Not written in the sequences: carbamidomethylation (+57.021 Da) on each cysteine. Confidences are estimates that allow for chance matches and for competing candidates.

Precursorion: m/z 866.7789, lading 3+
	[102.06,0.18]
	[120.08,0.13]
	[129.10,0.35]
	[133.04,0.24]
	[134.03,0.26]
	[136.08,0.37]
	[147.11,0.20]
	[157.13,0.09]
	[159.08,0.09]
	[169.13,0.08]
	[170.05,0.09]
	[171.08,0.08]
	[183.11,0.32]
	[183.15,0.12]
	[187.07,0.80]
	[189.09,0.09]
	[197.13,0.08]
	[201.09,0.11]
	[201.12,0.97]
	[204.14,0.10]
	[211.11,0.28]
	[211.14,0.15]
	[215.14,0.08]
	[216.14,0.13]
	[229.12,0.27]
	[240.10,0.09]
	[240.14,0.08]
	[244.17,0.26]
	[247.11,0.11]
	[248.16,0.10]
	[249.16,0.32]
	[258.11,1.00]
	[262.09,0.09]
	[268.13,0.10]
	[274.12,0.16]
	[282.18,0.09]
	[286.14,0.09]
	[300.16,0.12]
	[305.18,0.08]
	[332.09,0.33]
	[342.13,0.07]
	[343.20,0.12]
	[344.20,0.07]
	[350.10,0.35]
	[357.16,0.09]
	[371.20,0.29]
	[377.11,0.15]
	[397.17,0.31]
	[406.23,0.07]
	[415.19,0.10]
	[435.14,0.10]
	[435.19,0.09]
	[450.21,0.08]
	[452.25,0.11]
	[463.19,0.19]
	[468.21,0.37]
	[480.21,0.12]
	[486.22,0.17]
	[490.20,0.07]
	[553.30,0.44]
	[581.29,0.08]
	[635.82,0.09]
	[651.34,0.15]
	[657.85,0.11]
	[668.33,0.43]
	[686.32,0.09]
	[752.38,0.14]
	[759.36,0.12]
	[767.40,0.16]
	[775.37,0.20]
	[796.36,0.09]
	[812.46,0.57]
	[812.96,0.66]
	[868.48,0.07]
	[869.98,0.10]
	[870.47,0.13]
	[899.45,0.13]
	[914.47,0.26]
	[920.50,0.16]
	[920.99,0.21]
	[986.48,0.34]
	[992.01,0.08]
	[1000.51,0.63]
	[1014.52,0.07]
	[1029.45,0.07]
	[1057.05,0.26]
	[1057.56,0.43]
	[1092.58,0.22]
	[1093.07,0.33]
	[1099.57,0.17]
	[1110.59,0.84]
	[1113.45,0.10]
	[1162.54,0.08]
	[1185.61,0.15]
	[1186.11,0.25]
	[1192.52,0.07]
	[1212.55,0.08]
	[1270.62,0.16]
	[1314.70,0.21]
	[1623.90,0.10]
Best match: EVGEAICTDPLVSKISFTGSTTTGK 0.99
PTMs: only the fixed ones
Elemental formula: C111H184N28O41S
Theoretical neutral mass: 2597.2894 Da
Mass error: +9.8 ppm
Protein: Succinate-semialdehyde dehydrogenase, mitochondrial (ALDH5A1, P51649)
Protein positions: 266-290
Organism: Homo sapiens
Order taken from the database: E1-V2, P10-V12, S13-K14, G19-T21
Ion assignments:
258.11 → GEA internal
201.12 → a2
812.96 → y16^2+ M+1
1000.51 → y19^2+
812.46 → y16^2+
1057.56 → y20^2+ M+1
468.21 → b5-18
129.10 → y1-18
986.48 → y10
1093.07 → y21^2+ M+1
397.17 → b4-18
371.20 → GEAI internal
211.11 → b2-18
229.12 → b2
1057.05 → y20^2+
1186.11 → y23^2+ M+1
133.04 → immonium C(cam)
1092.58 → y21^2+
1314.70 → y13
920.99 → y18^2+ M+1
147.11 → y1
102.06 → a1
1099.57 → y11
486.22 → b5
920.50 → y18^2+
1185.61 → y23^2+
651.34 → y7
377.11 → CTD internal
752.38 → y8
899.45 → y9
120.08 → immonium F
657.85 → y13^2+
1623.90 → y16
268.13 → b3-18
869.98 → y17^2+
415.19 → b4
204.14 → y2
286.14 → b3
240.10 → GEA-18 internal
992.01 → y19-17^2+
305.18 → y3
581.29 → b6-18
406.23 → y4
490.20 → ICTD internal

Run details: Organism: Homo sapiens. Sample conditions: method: Q Exactive, LC-MS/MS. The peptides come from proteins digested with trypsin. Fragmentation = HCD.